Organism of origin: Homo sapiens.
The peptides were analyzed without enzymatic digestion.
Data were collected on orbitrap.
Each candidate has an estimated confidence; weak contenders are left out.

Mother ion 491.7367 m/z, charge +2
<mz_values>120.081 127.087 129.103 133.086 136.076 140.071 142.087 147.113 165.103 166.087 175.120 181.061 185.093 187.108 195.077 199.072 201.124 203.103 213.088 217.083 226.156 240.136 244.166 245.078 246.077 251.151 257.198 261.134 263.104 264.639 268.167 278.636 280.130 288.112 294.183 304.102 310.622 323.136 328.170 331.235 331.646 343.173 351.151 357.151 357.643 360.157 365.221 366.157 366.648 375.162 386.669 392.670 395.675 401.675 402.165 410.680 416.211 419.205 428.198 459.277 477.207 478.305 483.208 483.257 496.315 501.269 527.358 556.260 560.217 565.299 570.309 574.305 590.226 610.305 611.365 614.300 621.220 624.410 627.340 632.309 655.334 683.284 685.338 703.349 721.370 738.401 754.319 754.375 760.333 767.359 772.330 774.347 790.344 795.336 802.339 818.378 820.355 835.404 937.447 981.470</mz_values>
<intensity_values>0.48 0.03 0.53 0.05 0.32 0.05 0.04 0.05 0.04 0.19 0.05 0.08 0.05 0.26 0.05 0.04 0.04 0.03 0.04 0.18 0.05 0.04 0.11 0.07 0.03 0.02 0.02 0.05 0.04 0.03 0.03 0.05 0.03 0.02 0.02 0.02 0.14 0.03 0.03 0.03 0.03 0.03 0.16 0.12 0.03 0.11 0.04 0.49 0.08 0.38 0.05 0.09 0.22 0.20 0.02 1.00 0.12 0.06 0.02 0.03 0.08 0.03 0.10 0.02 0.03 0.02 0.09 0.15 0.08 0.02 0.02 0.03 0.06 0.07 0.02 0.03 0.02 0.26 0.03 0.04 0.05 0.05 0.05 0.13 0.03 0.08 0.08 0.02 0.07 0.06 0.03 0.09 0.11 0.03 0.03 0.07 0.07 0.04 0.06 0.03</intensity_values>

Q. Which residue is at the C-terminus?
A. Residue: phenylalanine (F).

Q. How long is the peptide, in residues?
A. Length: 8 residues.

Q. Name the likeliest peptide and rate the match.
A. DEKKMANF, very strong

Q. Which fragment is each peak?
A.
- y1, 166.09
- y2, 280.13
- y5, 610.31
- y6, 738.40
- b2, 245.08
- b4, 501.27
- b5, 632.31
- b6, 703.35
- y2-NH3, 263.10
- y6-NH3, 721.37
- b4-H2O, 483.26
- b5-H2O, 614.30
- b6-H2O, 685.34
- b6-H2O++, 343.17
- a2, 217.08
- F immonium, 120.08

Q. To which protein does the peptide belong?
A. Hypoxia-inducible factor 1-alpha inhibitor (HIF1AN, Q9NWT6), residues 104 to 111.

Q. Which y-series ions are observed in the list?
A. y1, y2, y5 and y6.

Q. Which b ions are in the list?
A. b2, b4, b5 and b6.

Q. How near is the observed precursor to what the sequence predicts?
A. The error is -0.1 ppm, given a calculated m/z of 491.7368.